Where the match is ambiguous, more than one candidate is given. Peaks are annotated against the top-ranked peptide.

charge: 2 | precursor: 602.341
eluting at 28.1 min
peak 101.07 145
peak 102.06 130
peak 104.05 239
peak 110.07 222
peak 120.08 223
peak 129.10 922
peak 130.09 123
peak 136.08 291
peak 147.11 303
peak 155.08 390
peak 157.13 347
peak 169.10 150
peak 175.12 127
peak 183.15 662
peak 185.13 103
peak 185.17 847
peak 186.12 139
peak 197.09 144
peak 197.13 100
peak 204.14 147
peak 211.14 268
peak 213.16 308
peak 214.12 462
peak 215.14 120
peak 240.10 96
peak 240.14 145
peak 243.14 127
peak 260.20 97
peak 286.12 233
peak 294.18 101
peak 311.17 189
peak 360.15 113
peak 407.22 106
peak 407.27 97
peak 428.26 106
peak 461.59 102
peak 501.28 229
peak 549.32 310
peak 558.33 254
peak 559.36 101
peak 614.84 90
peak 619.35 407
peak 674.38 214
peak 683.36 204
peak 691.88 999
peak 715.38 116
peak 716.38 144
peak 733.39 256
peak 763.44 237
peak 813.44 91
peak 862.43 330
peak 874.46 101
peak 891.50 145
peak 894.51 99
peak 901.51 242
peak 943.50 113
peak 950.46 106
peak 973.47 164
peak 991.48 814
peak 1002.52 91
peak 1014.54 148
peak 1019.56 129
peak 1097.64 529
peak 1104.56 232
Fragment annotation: 147.11 -> y1, 294.18 -> y2, 763.44 -> y7, 891.50 -> y8, 1019.56 -> y9, 185.13 -> b2, 129.10 -> y1-H2O, 130.09 -> y1-NH3, 674.38 -> y6-H2O, 874.46 -> y8-NH3, 1002.52 -> y9-NH3, 501.28 -> y9-H2O^2+, 157.13 -> a2, 101.07 -> Imm-Q, 102.06 -> Imm-E, 120.08 -> Imm-F
Proposed sequence: AIQQAAEVVFK
Confidence: 99%
Next best: none in contention
Mods: none
Formula: C55H90N14O16
Monoisotopic mass: 1202.6659 Da
Protein: F420-non-reducing hydrogenase subunit alpha (vhuA, Q6LWL5)
Residues: 408-418
Species: Methanococcus maripaludis
Neutral mass: 1202.667 Da
Stretches of unproven order: A1-I2, A5-V9
Looks chimeric with: VNPIPGMPVNIDNKIGK, 3+, precursor 602.67. Ions: 204.14 -> y2, 214.12 -> b2, 311.17 -> b3, 559.36 -> y5, 901.51 -> y8, 1097.64 -> y10

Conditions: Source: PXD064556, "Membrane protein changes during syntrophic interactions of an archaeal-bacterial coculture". The study's record names Nitratidesulfovibrio vulgaris str. Hildenborough and Methanococcus maripaludis S2. Recorded for this sample: treatment: monoculture; material: whole cells; medium: CCMA medium, anaerobic, 37 °C; time: stationary phase. The sample was digested using trypsin. Spectra were recorded on Orbitrap Exploris 480 using HCD fragmentation.